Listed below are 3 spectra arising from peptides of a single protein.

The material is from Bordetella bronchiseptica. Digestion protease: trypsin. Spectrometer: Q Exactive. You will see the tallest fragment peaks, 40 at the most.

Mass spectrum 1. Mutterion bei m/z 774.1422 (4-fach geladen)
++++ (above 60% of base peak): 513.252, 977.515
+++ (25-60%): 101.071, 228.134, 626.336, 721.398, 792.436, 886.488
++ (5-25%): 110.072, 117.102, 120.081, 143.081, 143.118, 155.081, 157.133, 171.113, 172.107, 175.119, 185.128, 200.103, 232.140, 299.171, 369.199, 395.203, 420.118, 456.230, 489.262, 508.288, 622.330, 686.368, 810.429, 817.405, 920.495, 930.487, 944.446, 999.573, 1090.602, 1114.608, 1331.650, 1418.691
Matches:
#1 AVSHINVAQGIVQAATDSGC(cam)DLIFIGSHGR	high
Fragment assignments: 513.252 (y5+), 977.515 (b10+), 626.336 (y6+), 721.398 (b7+), 886.488 (y8+), 228.134 (internal IN), 101.071 (Imm-Q), 792.436 (b8+), 489.262 (b10++), 622.330 (b6+), 1090.602 (b11+), 200.103 (internal AQ), 120.081 (Imm-F), 232.140 (y2+), 299.171 (internal VAQ), 143.118 (a2+), 920.495 (b9+), 999.573 (y9+), 508.288 (b5+), 395.203 (b4+), 110.072 (Imm-H), 456.230 (y4+), 175.119 (y1+), 369.199 (y3+), 1114.608 (y10+), 172.107 (internal AQ-CO), 171.113 (b2+), 420.118 (internal DSGC(cam)), 1331.650 (y12+), 1418.691 (y13+), 686.368 (b14-NH3++), 143.081 (internal AA)

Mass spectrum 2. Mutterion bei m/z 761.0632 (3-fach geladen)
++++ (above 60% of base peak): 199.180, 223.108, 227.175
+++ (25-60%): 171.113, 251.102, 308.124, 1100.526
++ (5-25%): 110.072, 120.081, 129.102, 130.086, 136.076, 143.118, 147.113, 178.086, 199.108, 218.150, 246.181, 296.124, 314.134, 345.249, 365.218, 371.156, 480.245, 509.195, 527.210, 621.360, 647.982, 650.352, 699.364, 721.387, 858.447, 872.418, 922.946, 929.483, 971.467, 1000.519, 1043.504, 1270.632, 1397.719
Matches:
#1 ILIPTDGSSPATQAAHAGIDFAK	high
Fragment assignments: 227.175 (b2+), 199.180 (a2+), 171.113 (internal GI), 147.113 (y1+), 143.118 (internal GI-CO), 1397.719 (y14+), 199.108 (internal PT), 365.218 (y3+), 858.447 (y8+), 721.387 (y7+), 129.102 (y1-H2O+), 314.134 (internal PTD), 699.364 (y14++), 971.467 (y20++), 130.086 (y1-NH3+), 650.352 (y6+), 1000.519 (y10+), 218.150 (y2+), 929.483 (y9+), 480.245 (y4+), 120.081 (Imm-F), 110.072 (Imm-H), 296.124 (internal PTD-H2O), 647.982 (y20+++), 371.156 (internal PTDG), 872.418 (y18++), 922.946 (y19++)
Probable second peptide in the scan: SYGLGGSYDFEVVK (2+, m/z 760.87): 246.181 (y2+), 251.102 (b2+), 308.124 (b3+), 345.249 (y3+), 621.360 (y5+), 1043.504 (y9+), 1100.526 (y10+), 1270.632 (y12+)

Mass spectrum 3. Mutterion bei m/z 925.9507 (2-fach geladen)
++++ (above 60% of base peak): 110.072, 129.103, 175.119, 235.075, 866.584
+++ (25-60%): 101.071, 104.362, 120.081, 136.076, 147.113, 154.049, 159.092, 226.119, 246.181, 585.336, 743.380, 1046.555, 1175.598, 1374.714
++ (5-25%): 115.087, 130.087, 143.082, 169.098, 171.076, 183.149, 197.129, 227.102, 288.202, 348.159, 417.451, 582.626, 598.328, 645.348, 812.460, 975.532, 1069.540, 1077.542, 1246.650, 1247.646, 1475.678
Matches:
#1 SM(ox)LEQAEAYVQPIAER	high
Fragment assignments: 175.119 (y1+), 235.075 (b2+), 136.076 (Imm-Y), 743.380 (y13-H2O++), 585.336 (y5+), 101.071 (Imm-Q), 1175.598 (y10+), 1374.714 (y12+), 1046.555 (y9+), 348.159 (b3+), 975.532 (y8+), 1247.646 (y11+ M+1), 1246.650 (y11+), 171.076 (b2-CH4SO+), 812.460 (y7+)

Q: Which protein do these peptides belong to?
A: Universal stress family protein (L490_0741, A0ABR4RGP6).

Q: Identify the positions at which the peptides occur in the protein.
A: ILIPTDGSSPATQAAHAGIDFAK (5-27), SMLEQAEAYVQPIAER (65-80), AVSHINVAQGIVQAATDSGCDLIFIGSHGR (92-121).

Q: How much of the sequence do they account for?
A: Coverage by residue: 69 of 153 (45%).